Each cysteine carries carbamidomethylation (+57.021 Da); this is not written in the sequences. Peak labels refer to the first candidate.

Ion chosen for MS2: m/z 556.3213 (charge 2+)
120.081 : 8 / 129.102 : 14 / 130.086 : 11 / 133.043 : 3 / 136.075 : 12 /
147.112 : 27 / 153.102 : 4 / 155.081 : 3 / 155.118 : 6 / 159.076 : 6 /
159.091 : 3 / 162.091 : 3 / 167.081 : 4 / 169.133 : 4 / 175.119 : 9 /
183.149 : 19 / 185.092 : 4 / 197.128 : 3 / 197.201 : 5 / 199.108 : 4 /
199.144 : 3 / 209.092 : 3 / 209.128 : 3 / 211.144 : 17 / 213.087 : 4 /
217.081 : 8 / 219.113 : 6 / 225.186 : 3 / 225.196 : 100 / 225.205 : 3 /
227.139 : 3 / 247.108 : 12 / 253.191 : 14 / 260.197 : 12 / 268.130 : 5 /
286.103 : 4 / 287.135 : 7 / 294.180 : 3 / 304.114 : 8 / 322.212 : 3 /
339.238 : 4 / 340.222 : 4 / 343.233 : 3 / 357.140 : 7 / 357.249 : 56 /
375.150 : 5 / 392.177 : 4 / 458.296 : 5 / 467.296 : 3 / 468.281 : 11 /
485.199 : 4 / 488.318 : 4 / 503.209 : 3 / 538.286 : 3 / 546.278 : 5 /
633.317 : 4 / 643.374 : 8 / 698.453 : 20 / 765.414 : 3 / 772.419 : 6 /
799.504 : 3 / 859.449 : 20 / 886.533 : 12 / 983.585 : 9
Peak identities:
m/z 147.11: y1 +K
m/z 260.20: y2 +L
m/z 357.25: y3 +P
m/z 643.37: y6 +SAQ
m/z 772.42: y7 +E
m/z 859.45: y8 +S
m/z 253.19: b2 +(+26.02)-LL
m/z 340.22: b3 +S
m/z 129.10: y1-H2O
m/z 130.09: y1-NH3
m/z 339.24: y3-H2O
m/z 467.30: y4-H2O
m/z 468.28: y4-NH3
m/z 322.21: b3-H2O
m/z 538.29: b5-H2O
m/z 225.20: a2
m/z 159.08: int SA
m/z 183.15: int PL-CO
m/z 211.14: int PL
m/z 217.08: int SE
m/z 286.10: int SES-H2O
m/z 287.14: int SAQ
m/z 304.11: int SES
m/z 375.15: int SESA
Likeliest peptide: (+26.02)-LLSESAQPLK
Probability: 0.90
Mods: an acetaldehyde adduct on the N-terminus; Share of listed intensity explained: 64%; Backbone bonds with an ion: 6 of 9; Observed mass: 1110.628 Da

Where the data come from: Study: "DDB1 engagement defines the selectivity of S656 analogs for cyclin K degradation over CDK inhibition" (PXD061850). Origin (species): Homo sapiens. The study characterises S656, a molecular glue degrader that drives CRL4-dependent degradation of cyclin K, found in a phenotypic screen of primary acute myeloid leukemia specimens. Whole-proteome mass spectrometry compared OCI-AML5 cells treated for 5 hours with 8 µM S656 or DMSO vehicle in biological triplicate. Experimental condition: strain: OCI-AML5; material: cells. The peptides come from proteins digested with trypsin. Instrument = Q Exactive HF; fragmentation = HCD.